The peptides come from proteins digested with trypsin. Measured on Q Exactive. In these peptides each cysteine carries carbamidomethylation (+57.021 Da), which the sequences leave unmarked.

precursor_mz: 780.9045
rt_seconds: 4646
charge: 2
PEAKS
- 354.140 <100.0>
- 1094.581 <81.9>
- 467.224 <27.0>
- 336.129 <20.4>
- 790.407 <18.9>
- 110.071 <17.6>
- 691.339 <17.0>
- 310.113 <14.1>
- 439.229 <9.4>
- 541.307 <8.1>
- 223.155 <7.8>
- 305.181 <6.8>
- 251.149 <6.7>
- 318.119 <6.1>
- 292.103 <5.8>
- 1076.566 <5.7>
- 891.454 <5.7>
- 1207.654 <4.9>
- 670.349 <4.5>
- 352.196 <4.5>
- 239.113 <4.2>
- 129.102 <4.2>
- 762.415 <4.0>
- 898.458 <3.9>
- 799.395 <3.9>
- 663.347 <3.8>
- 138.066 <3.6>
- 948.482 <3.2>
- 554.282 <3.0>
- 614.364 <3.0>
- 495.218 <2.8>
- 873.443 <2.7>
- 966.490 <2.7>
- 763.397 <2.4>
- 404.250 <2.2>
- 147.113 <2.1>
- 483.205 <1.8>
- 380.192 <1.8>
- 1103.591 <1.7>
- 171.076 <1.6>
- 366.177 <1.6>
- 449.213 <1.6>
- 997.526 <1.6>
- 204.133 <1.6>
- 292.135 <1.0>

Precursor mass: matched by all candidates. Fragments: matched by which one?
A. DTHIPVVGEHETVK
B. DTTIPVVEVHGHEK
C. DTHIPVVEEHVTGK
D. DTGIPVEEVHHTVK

Choose C, DTHIPVVEEHVTGK. How many b and y ions does each candidate match? 11 for A, 1 for B, 16 for C and 1 for D.

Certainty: 0.99
Interpreted peaks: b3 = 354.140, y10 = 1094.581, b4 = 467.224, b3-H2O = 336.129, imm H = 110.071, int. PVVEEH = 691.339, a4 = 439.229, y5 = 541.307, int. HI-CO = 223.155, y3 = 305.181, int. HI = 251.149, y10-H2O = 1076.566, b8 = 891.454, y11 = 1207.654, y6 = 670.349, int. THI = 352.196, int. TH = 239.113, y1-H2O = 129.102, b7 = 762.415, y8 = 898.458, y7 = 799.395, b6 = 663.347, int. PVVEE = 554.282, int. VEEH = 495.218, b8-H2O = 873.443, y4 = 404.250, y1 = 147.113, int. EHV = 366.177, b4-H2O = 449.213, y9 = 997.526, y2 = 204.133